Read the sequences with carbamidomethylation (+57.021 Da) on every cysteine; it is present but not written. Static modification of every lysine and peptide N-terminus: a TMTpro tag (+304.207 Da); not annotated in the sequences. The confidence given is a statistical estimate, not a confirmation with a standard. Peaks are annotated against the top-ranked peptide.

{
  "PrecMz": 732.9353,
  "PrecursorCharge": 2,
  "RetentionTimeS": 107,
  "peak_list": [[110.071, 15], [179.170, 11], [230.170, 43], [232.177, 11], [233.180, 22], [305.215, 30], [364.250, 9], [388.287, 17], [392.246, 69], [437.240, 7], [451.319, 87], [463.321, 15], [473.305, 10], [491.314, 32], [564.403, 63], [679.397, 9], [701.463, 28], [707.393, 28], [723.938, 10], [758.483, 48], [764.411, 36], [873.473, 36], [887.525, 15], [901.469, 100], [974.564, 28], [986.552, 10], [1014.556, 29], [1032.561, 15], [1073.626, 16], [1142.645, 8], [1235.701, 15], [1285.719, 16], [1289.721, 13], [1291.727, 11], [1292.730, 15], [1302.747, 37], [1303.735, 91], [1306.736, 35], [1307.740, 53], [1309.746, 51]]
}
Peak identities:
mz,ion
451.319,y1+ +K
564.403,y2+ +L
701.463,y3+ +H
758.483,y4+ +G
887.525,y5+ +E
974.564,y6+ +S
1073.626,y7+ +V
392.246,b1+ +S
491.314,b2+ +V
707.393,b4+ +SE
764.411,b5+ +G
901.469,b6+ +H
1014.556,b7+ +L
473.305,b2-H2O+
364.250,a1+
463.321,a2+
679.397,a4+
873.473,a6+
986.552,a7+
723.938,prec-H2O++
110.071,immonium H
305.215,intact tag
Interpretation: SVSEGHLK - 99%
Mods: only the fixed ones
Chemical formula: C52[13C]14H111N13[15N]4O19
Protein: Glial fibrillary acidic protein (GFAP, P14136)
Position in protein: 398-405
Species: Homo sapiens
Precursor neutral mass: 1463.856 Da
Order taken from the database: none

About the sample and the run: Sample from Homo sapiens. Sample conditions: run type: fraction series; material: spinal cord tissue; extract: high-pH reversed-phase peptide fraction; fraction: 87. Proteins were cut into peptides with trypsin. Measured on Orbitrap Astral (HCD).